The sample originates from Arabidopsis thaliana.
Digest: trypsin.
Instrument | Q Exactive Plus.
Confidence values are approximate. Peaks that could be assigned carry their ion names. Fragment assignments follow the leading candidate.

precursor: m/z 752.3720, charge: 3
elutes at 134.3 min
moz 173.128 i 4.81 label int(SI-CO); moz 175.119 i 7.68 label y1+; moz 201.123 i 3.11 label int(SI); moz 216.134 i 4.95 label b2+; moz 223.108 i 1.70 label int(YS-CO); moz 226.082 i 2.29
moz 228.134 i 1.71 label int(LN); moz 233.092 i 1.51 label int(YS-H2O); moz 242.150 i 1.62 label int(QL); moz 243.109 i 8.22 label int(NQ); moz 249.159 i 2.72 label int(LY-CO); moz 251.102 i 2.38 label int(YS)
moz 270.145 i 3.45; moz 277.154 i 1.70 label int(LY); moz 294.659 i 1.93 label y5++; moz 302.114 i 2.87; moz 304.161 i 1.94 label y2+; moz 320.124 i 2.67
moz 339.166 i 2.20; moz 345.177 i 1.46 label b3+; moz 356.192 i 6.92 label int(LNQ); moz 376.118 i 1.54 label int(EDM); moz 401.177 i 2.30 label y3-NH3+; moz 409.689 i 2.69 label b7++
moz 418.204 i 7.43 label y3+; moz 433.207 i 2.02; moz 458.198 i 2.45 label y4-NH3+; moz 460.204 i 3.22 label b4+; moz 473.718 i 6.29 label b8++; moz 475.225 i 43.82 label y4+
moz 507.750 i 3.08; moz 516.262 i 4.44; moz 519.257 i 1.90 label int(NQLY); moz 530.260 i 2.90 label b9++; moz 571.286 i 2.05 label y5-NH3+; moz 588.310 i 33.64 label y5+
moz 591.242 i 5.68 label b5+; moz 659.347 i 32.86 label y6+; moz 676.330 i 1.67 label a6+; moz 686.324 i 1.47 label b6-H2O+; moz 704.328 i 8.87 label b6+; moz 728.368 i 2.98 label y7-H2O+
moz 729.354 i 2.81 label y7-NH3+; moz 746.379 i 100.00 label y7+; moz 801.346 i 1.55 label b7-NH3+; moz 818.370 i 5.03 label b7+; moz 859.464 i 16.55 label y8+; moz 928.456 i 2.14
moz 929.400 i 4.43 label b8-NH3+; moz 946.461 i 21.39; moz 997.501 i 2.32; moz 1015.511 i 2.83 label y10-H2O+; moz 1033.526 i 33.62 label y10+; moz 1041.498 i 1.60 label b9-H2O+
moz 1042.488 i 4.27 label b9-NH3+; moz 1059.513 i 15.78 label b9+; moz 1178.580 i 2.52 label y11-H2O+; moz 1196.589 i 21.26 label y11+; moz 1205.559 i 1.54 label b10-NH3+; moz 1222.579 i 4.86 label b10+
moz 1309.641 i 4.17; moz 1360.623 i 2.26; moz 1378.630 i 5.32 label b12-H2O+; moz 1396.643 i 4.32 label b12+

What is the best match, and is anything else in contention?
SKEDMLNQLYSSISAIGNER
How sure: 0.99

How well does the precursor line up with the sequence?
Using the theoretical m/z of 752.3706, one obtains an error of +1.9 ppm.

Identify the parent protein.
Dynamin-2B (DRP2B, Q9LQ55), residues 771 to 790; the same sequence is also encoded elsewhere (other genes: 3).

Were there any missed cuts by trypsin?
Number missed: 1, directly after K2.